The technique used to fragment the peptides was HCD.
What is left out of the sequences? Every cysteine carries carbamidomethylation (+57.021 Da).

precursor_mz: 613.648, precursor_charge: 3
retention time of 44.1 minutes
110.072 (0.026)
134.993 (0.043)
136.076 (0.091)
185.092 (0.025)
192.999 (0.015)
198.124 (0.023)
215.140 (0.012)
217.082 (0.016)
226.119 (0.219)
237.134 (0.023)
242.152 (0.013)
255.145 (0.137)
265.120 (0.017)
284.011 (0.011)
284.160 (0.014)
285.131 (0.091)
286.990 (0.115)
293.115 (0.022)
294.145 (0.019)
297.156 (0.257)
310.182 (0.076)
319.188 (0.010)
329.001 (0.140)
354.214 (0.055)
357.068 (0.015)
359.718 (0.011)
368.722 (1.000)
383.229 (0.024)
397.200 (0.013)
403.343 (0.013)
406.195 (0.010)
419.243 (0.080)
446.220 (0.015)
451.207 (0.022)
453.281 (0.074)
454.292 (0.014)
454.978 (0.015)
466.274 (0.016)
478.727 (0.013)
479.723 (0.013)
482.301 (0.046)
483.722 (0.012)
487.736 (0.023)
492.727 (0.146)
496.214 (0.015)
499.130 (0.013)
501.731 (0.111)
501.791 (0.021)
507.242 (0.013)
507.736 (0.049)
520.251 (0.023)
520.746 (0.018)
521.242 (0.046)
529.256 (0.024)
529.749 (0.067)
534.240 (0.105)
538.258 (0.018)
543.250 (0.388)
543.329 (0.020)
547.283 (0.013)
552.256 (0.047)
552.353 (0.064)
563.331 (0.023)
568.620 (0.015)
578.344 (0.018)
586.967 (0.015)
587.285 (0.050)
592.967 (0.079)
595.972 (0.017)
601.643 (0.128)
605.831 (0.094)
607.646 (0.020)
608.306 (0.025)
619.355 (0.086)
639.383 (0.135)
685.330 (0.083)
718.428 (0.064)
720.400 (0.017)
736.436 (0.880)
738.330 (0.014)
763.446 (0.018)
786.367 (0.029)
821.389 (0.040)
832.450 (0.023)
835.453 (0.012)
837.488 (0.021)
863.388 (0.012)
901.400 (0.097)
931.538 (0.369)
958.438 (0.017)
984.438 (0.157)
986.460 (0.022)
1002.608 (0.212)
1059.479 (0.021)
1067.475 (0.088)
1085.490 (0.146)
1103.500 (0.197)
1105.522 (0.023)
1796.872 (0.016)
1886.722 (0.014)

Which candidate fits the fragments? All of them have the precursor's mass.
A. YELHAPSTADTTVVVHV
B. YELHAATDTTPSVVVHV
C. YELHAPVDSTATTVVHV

B; YELHAATDTTPSVVVHV. b and y ion matches: 8 for A, 19 for B and 6 for C.

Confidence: confident, 99%
Labelled peaks: 110.07 = imm H; 136.08 = imm Y; 185.09 = internal PS; 217.08 = internal TD; 237.13 = y2-H2O; 255.15 = y2; 265.12 = a2; 284.16 = internal PSV; 293.12 = b2; 354.21 = y3; 359.72 = y7-H2O^2; 368.72 = y7^2; 383.23 = internal PSVV; 406.20 = b3; 419.24 = y8^2; 451.21 = b8^2; 453.28 = y4; 482.30 = internal PSVVV; 492.73 = b9-H2O^2; 501.73 = b9^2; 543.25 = b4; 552.26 = b10^2; 552.35 = y5; 607.65 = p-H2O^3; 619.36 = internal PSVVVH; 639.38 = y6; 685.33 = b6; 718.43 = y7-H2O; 736.44 = y7; 786.37 = b7; 837.49 = y8; 901.40 = b8; 984.44 = b9-H2O; 1085.49 = b10-H2O; 1103.50 = b10